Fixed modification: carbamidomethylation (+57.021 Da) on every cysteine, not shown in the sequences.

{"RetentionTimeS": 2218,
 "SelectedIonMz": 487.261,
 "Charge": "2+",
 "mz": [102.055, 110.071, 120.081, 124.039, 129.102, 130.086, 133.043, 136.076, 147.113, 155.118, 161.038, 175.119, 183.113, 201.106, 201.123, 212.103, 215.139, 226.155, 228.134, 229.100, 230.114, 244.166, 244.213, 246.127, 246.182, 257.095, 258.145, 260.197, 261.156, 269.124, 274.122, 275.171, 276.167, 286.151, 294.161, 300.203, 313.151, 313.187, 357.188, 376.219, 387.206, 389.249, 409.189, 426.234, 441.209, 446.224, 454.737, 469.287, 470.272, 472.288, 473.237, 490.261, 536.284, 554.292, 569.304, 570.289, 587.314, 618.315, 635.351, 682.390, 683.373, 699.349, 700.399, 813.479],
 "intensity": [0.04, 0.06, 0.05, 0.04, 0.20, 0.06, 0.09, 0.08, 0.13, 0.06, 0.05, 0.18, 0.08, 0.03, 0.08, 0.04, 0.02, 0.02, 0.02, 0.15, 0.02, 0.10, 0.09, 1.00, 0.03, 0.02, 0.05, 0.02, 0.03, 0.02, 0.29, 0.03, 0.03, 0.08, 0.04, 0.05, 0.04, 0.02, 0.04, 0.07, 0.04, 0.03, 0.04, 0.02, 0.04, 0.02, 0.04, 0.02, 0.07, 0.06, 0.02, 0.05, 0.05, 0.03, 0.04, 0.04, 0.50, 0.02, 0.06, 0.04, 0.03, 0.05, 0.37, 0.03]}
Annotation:
129.10 y(1)-18
130.09 y(1)-17
133.04 a(1)
147.11 y(1)
212.10 int PN
230.11 int TQ
246.13 a(2)
258.15 y(2)-17
274.12 b(2)
275.17 y(2)
294.16 y(5)^2
313.15 int PNT
376.22 y(3)
387.21 b(3)
426.23 int LPNT
441.21 int PNTQ
473.24 y(4)-17
490.26 y(4)
569.30 y(5)-18
570.29 y(5)-17
587.31 y(5)
682.39 y(6)-18
683.37 y(6)-17
699.35 b(6)
700.40 y(6)
813.48 y(7)
Call: CILPNTQK (confidence 99%)
Modifications: only the fixed ones; Elemental formula: C41H72N12O13S; Monoisotopic mass: 972.5063 Da; Backbone bonds with an ion: 7 of 7; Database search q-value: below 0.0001; Species: Entamoeba histolytica; Precursor neutral mass: 972.507 Da

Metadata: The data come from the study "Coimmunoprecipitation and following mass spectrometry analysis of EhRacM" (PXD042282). Derived from Entamoeba histolytica HM-1:IMSS. The study asks which proteins bind the Rho small GTPase EhRacM, a negative regulator of macropinocytosis in Entamoeba histolytica. HA-tagged EhRacM and an empty HA vector (mock) were expressed in trophozoites, crosslinked, and immunoprecipitated with anti-HA. Three independent co-IP pairs were analysed by shotgun proteomics. Sample details: strain: HM-1:IMSS; material: trophozoites; genotype: HA-EhRacM overexpression; treatment: DSP crosslinking; medium: BIS medium; extract: anti-HA co-immunoprecipitation eluate. Cleavage enzyme: trypsin. The data come from Orbitrap Fusion Lumos.